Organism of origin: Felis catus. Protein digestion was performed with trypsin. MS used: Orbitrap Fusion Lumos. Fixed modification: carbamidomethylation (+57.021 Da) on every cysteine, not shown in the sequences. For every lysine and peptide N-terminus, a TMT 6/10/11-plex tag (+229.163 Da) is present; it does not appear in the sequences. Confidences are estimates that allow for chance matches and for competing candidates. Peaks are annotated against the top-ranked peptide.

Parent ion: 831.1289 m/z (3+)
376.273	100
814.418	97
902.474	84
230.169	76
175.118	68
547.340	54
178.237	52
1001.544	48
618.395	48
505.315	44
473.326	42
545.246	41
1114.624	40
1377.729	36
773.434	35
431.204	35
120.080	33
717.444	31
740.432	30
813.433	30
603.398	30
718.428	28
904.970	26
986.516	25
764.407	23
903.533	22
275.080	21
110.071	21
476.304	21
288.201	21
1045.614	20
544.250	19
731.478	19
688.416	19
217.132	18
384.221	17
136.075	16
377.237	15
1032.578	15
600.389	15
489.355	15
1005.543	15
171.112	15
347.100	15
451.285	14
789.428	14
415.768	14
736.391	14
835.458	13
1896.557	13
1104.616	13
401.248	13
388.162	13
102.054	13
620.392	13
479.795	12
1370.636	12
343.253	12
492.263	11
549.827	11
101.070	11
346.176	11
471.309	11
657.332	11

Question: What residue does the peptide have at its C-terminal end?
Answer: K, that is, lysine.

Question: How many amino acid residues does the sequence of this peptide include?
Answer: 18 residues long.

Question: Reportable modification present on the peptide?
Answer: None to report.

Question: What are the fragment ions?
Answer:
y1 +K 376.273
y2 +E 505.315
y3 +L 618.395
y4 +I 731.478
y6 +GD 903.533
y7 +E 1032.578
y10 +PFT 1377.729
b1 +F 377.237
b2 +V 476.304
b3 +A 547.340
b5 +PE 773.434
b6 +E 902.474
b7 +V 1001.544
b8 +L 1114.624
y3-H2O 600.389
int. PFT 346.176
Imm-E 102.054
Imm-F 120.080
intact tag 230.169

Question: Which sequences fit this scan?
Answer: FVAPEEVLPFTEGDILEK
Match probability: 99%